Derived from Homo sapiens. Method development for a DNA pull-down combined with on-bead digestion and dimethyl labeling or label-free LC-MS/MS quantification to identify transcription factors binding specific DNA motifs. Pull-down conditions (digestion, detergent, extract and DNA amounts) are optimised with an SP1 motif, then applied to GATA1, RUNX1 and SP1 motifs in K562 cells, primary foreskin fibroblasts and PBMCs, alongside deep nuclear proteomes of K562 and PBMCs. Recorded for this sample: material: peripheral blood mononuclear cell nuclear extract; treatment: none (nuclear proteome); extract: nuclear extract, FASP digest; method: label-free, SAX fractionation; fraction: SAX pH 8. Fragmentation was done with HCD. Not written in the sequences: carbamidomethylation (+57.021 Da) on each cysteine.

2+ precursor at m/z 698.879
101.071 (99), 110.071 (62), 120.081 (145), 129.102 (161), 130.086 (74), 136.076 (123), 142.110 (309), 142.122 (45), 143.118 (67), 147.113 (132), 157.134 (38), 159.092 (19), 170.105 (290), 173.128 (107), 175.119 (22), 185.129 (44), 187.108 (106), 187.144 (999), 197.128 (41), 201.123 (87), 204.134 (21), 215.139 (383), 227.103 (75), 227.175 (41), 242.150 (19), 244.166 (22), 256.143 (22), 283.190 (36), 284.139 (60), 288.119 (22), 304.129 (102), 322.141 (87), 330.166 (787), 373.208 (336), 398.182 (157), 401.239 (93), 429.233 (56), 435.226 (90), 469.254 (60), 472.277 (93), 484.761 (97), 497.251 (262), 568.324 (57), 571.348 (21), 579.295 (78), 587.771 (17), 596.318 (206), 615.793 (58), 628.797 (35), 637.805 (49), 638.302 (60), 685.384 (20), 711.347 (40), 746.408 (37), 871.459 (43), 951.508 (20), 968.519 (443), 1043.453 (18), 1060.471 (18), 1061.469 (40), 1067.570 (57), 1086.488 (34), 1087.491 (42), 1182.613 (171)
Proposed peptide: TIDVPWNVVPEK
ID confidence: almost certain
Monoisotopic mass: 1395.7398 Da
Share of listed intensity explained: 65%
Backbone bonds with an ion: 9 of 11
From protein: von Willebrand factor (VWF, P04275)
Taxon: Homo sapiens
Measured neutral mass: 1395.743 Da
Stretches of unproven order: T1-I2, P10-E11
Identified fragments:
129.10: y1-H2O
130.09: y1-NH3
147.11: y1
159.09: Imm-W
187.14: a2
197.13: b2-H2O
215.14: b2
227.10: internal PE
256.14: internal PW-CO
284.14: internal PW
330.17: b3
373.21: y3
398.18: internal PWN
401.24: a4
429.23: b4
472.28: y4
484.76: y8²⁺
497.25: internal VPWN
571.35: y5
596.32: internal PWNVV
685.38: y6
871.46: y7
951.51: y8-NH3
968.52: y8
1067.57: y9
1182.61: y10